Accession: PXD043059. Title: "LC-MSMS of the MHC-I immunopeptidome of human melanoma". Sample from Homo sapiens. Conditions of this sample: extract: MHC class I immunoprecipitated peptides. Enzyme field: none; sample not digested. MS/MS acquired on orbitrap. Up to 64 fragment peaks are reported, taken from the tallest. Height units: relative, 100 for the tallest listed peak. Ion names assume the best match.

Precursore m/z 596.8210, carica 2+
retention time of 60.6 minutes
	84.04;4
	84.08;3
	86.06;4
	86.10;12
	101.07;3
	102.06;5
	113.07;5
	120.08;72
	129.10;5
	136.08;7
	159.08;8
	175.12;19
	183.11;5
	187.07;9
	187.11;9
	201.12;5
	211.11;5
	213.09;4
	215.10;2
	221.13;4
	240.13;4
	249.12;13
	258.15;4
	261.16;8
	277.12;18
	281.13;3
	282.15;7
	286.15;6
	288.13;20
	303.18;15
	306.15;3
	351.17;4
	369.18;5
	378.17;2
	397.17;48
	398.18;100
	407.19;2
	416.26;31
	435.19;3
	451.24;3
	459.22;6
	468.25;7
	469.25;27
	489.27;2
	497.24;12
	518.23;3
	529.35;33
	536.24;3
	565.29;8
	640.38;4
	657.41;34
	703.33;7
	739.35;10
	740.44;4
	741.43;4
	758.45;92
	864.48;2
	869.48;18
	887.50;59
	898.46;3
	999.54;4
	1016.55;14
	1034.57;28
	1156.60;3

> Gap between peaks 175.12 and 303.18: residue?
The gap amounts to 128.06; the matching residue is glutamine (Q) at residue mass 128.06.

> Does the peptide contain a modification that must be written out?
No, none.

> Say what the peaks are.
175.12	y1
303.18	y2
416.26	y3
529.35	y4
657.41	y5
758.45	y6
887.50	y7
1034.57	y8
159.08	b2
306.15	b3
435.19	b4
536.24	b5
286.15	y2-NH3
640.38	y5-NH3
740.44	y6-H2O
741.43	y6-NH3
869.48	y7-H2O
1016.55	y8-H2O
288.13	b3-H2O
518.23	b5-H2O
407.19	a4
221.13	internal-TF-CO
249.12	internal-TF
277.12	internal-FE
378.17	internal-TFE
84.04	Imm-E-H2O
86.10	Imm-L/I
101.07	Imm-Q
102.06	Imm-E
120.08	Imm-F

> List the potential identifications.
GTFETQILQR (prob. 99%)

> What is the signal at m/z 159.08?
The identity of the m/z 159.08 peak is b2: the first 2 residues (GT), charge 1+.

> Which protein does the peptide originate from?
ATP-dependent clpX-like chaperone, mitochondrial (CLPX, O76031), residues 42 to 51.

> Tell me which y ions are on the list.
y1, y2, y3, y4, y5, y6, y7 and y8.

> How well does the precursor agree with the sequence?
Using the theoretical m/z of 596.8197, one obtains an error of +2.2 ppm.